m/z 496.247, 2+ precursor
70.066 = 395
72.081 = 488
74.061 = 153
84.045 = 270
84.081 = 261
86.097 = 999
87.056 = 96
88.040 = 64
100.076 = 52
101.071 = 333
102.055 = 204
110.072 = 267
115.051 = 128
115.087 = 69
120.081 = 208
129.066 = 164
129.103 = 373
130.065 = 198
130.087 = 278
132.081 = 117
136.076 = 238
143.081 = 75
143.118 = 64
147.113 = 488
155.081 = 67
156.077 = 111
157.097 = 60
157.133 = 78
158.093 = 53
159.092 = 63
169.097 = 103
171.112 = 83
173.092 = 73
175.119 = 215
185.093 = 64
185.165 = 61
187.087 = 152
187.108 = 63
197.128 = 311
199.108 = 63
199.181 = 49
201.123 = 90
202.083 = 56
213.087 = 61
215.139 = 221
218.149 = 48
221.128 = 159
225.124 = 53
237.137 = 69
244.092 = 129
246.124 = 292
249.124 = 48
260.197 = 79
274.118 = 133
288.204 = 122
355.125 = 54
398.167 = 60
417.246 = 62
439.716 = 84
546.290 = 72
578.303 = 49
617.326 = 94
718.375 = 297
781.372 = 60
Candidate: SWTAEELR [0.99]
Elemental formula: C43H66N12O15
Monoisotopic mass: 990.4771 Da
Backbone bonds with an ion: 6 of 7
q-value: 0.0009
Source protein: Large ribosomal subunit protein uL29m (mrpl-47, Q2L6V2)
Position in protein: 69-76
Taxon: Caenorhabditis elegans
Observed mass: 990.479 Da
Order taken from the database: S1-W2
Fragment assignments: immonium T (74.061), immonium E-18 (84.045), immonium L/I (86.097), immonium E (102.055), y1-17 (158.093), immonium W (159.092), y1 (175.119), a2 (246.124), b2 (274.118), y2 (288.204), y3 (417.246), y4 (546.290), y5 (617.326), y6 (718.375)

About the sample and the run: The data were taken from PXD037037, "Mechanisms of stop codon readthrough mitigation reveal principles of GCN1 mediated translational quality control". Species in the dataset: Caenorhabditis elegans and Homo sapiens. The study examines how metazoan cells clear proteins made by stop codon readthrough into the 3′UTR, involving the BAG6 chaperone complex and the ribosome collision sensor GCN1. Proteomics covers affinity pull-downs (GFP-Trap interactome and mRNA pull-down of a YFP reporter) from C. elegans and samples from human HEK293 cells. Proteins were proteolysed with trypsin. Acquired on Q Exactive HF with HCD.